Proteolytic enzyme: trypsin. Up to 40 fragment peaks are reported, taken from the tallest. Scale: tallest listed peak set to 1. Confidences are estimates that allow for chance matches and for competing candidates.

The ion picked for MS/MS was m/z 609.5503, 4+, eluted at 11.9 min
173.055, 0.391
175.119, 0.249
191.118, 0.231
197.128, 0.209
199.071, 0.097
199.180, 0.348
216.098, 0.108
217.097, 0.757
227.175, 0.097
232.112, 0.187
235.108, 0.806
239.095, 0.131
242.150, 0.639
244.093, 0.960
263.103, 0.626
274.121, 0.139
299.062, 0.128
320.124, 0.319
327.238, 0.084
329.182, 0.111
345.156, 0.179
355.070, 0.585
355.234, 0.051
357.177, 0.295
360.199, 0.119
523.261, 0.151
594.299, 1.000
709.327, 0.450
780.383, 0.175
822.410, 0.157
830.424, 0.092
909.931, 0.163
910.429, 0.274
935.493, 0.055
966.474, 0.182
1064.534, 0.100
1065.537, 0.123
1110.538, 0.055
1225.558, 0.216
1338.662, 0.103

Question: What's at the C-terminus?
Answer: Arginine [R].

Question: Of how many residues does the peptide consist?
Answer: 21 amino acid residues.

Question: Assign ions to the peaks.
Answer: 175.119 y_1 +R, 360.199 y_3 +AN, 523.261 y_4 +Y, 594.299 y_5 +A, 709.327 y_6 +D, 822.410 y_7 +I, 935.493 y_8 +L, 1064.534 y_9 +E, 780.383 y_13²⁺, 909.931 y_15²⁺ +C[Carbamidomethyl]V, 966.474 y_16²⁺ +I, 263.103 b_2 +FD, 320.124 b_3 +G, 235.108 a_2, 173.055 internal-DG, 199.180 internal-LI-CO, 227.175 internal-LI, 242.150 internal-GAL, 244.093 internal-DGA, 274.121 internal-IC[Carbamidomethyl], 355.234 internal-GALI, 357.177 internal-DGAL, 910.429 y_15²⁺ 13C, 1065.537 y_9 13C

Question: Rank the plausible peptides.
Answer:
* FDGALIC[Carbamidomethyl]VSHDRELIDAYANR (99%)

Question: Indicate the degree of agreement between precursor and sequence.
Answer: Since the calculated m/z is 609.5498, the error works out to +0.9 ppm.

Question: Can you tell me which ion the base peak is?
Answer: The annotation at m/z 594.299 is y_5, which stands for the last 5 residues (AYANR), charge 1+.

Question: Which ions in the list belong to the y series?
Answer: y1, y3, y4, y5, y6, y7, y8, y9, y13, y15 and y16.

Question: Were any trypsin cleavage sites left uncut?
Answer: 1, located after R12.